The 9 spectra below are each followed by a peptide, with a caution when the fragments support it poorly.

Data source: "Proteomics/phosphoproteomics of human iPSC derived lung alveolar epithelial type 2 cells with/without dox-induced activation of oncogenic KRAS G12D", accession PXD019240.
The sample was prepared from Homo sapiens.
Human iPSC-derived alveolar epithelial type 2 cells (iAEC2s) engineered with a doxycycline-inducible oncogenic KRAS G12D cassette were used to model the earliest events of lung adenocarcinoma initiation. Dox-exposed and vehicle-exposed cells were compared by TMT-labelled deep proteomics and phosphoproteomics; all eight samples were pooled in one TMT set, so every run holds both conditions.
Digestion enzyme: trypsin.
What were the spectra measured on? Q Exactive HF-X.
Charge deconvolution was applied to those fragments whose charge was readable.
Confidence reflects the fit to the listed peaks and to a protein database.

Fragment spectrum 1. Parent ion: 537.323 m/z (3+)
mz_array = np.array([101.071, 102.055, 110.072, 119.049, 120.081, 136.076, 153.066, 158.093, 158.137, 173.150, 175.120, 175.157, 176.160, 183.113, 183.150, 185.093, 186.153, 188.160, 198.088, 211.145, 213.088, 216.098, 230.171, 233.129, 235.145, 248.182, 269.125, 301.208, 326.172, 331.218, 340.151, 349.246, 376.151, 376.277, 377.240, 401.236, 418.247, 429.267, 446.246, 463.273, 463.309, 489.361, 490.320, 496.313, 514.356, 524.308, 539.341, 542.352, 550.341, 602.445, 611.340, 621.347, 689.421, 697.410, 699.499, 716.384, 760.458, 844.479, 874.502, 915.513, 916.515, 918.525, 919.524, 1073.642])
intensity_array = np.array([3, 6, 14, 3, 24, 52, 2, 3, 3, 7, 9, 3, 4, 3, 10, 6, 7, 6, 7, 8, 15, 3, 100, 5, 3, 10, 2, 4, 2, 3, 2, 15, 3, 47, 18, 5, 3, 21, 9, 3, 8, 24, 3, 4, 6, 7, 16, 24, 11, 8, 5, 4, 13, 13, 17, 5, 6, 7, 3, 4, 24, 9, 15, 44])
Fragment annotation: -
Interpretation: no confident match

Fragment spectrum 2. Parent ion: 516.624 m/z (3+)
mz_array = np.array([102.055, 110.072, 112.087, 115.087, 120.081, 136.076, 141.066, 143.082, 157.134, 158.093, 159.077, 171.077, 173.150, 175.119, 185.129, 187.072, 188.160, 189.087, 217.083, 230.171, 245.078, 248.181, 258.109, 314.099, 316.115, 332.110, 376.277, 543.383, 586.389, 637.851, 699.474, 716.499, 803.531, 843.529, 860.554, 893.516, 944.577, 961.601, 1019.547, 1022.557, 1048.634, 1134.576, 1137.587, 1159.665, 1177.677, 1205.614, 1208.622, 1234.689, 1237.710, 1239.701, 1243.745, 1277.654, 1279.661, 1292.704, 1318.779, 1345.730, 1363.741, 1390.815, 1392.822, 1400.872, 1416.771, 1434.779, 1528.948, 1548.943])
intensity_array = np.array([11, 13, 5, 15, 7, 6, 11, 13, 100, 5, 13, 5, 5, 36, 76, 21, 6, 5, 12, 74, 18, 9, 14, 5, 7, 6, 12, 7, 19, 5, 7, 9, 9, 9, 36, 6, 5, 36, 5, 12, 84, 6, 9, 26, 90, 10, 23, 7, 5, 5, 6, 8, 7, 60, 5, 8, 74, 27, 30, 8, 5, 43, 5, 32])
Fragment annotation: -
Interpretation: not identified

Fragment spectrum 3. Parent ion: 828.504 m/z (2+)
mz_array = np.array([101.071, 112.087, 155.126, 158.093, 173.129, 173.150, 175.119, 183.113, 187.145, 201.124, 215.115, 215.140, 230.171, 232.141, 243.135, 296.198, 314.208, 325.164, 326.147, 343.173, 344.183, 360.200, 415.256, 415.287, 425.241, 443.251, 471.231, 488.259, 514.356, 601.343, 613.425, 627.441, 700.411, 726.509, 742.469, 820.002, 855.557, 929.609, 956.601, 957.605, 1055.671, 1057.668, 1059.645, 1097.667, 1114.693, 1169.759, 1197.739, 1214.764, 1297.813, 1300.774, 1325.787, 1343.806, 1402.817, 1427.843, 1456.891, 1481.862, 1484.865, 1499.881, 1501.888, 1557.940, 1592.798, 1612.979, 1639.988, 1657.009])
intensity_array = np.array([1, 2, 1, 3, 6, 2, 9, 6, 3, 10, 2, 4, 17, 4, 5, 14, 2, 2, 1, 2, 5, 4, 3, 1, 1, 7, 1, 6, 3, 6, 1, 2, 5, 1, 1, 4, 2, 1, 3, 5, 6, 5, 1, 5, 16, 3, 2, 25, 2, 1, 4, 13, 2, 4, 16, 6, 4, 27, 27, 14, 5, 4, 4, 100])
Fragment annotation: -
Interpretation: no peptide assigned

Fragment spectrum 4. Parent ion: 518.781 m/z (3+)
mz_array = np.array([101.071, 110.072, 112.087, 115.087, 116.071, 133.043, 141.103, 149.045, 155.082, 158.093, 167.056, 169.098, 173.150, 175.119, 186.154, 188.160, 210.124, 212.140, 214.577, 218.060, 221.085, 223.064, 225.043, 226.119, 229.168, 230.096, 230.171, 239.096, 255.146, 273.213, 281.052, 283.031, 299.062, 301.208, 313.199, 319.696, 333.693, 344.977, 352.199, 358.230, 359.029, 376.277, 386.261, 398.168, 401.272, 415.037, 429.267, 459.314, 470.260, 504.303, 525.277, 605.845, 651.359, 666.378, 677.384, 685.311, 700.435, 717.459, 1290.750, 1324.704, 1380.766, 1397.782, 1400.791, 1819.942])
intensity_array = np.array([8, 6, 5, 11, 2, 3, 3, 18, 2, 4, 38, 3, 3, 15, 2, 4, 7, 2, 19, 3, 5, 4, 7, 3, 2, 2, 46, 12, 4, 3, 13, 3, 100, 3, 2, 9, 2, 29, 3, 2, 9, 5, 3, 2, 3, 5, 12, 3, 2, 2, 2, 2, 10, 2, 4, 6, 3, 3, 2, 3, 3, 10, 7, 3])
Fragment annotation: -
Interpretation: no reliable match

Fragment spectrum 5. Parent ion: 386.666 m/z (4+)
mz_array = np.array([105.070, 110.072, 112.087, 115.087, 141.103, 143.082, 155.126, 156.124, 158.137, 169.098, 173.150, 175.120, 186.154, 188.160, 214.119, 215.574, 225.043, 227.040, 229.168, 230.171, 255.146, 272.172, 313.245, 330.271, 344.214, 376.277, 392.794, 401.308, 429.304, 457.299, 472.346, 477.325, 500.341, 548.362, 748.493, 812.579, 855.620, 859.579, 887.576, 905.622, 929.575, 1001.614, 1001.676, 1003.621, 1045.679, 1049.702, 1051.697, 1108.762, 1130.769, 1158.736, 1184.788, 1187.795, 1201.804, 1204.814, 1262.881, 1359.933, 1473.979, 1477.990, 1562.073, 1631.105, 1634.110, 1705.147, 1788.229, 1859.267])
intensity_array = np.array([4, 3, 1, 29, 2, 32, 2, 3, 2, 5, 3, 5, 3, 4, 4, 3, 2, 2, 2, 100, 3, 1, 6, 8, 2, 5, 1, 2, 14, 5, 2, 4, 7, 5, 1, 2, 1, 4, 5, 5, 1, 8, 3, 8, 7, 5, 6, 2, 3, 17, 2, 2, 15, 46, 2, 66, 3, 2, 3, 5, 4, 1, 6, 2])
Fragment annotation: -
Interpretation: unidentified

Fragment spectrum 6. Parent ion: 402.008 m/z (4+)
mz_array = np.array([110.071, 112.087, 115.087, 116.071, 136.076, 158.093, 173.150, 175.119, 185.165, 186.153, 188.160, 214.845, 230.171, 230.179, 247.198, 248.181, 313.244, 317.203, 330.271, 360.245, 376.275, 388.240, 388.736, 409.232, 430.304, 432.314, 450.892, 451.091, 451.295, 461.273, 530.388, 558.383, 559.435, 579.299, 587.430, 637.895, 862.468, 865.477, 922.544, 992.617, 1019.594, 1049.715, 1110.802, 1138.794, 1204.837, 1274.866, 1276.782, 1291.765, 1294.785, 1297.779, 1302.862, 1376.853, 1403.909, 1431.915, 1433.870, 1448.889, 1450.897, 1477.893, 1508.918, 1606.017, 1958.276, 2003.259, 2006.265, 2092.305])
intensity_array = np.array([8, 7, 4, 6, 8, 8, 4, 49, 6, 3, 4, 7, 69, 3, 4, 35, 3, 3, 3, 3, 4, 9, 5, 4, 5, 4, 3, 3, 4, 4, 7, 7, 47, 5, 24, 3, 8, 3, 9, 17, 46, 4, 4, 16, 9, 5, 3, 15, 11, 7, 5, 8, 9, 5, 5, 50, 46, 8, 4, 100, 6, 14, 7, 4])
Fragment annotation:
* 175.119 = y1 +R
* 461.273 = y5 2+
* 587.430 = b1 +[TMT6plex]-K[TMT6plex]
* 1138.794 = b4 +PPK[TMT6plex]
* 158.093 = y1-NH3
* 559.435 = a1
* 1110.802 = a4
* 112.087 = Imm-R-NH3
* 136.076 = Imm-Y
* 230.171 = tag ion
Interpretation: [TMT6plex]-K[TMT6plex]PPK[TMT6plex]YER
Reliability: 0.70
Next best: something else (prob. 0.30)

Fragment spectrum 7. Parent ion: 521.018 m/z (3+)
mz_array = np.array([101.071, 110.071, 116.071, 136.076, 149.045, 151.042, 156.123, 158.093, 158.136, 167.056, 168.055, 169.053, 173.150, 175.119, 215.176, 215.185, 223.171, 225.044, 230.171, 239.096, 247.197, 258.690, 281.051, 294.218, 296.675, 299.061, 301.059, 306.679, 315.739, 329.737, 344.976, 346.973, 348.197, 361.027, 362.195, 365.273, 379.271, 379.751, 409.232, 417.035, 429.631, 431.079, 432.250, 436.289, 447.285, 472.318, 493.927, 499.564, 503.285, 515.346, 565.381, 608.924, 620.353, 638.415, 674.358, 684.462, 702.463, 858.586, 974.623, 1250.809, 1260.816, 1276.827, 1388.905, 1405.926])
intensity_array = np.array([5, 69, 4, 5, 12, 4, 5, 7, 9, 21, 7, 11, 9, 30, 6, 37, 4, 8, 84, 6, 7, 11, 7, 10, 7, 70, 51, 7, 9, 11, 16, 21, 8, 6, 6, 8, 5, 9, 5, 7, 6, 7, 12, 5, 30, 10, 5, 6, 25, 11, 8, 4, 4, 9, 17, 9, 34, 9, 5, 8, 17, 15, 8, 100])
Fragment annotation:
* 175.119 = y1 +R
* 974.623 = y6
* 294.218 = b1 2+ +[TMT6plex]-K[TMT6plex]
* 702.463 = b2 +D
* 158.093 = y1-NH3
* 515.346 = precursor-NH3 3+
* 230.171 = tag ion
Interpretation: [TMT6plex]-K[TMT6plex]DK[TMT6plex]TLLR
Reliability: 0.25
Next best: something else (prob. 0.75)

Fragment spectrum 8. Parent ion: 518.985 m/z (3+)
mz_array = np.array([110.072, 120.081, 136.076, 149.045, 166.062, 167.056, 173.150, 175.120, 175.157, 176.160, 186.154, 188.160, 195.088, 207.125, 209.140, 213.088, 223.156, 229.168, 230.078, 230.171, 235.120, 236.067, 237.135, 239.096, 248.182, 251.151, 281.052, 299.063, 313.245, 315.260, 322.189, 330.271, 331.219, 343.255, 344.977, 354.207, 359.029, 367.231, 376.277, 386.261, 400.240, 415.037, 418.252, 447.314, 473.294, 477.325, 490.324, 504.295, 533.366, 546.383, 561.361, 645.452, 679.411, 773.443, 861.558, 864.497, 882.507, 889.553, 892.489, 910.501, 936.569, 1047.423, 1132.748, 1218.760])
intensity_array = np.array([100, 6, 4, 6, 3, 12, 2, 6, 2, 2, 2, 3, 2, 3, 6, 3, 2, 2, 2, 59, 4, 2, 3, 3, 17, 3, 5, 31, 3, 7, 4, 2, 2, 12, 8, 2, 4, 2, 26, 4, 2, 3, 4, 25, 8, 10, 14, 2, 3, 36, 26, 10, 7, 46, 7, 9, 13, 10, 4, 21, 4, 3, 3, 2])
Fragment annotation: -
Interpretation: unidentified

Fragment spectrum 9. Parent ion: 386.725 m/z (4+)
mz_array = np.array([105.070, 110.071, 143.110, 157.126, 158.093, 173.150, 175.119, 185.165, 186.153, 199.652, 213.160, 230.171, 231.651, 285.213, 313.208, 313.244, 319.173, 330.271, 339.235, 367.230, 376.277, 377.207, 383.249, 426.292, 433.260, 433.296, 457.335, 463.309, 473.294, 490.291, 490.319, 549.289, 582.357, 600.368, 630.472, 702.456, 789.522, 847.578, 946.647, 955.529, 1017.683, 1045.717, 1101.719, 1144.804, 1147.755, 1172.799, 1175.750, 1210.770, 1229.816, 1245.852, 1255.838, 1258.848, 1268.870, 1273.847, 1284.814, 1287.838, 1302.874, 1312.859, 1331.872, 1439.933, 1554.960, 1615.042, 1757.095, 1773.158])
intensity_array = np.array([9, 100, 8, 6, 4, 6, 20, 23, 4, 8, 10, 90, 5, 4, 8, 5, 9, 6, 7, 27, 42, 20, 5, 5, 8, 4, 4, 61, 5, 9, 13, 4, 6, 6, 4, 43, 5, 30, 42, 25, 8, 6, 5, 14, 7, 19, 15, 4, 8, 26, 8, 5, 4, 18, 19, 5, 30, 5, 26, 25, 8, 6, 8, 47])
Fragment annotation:
* 175.119 = y1 +R
* 955.529 = y6
* 377.207 = b1 +[TMT6plex]-M[Oxidation]
* 490.291 = b2 +I
* 158.093 = y1-NH3
* 426.292 = b2-CH4SO
* 110.071 = Imm-H
* 230.171 = tag ion
Interpretation: [TMT6plex]-M[Oxidation]IVGNHK[TMT6plex]DR
Reliability: 0.45
Next best: something else (prob. 0.55)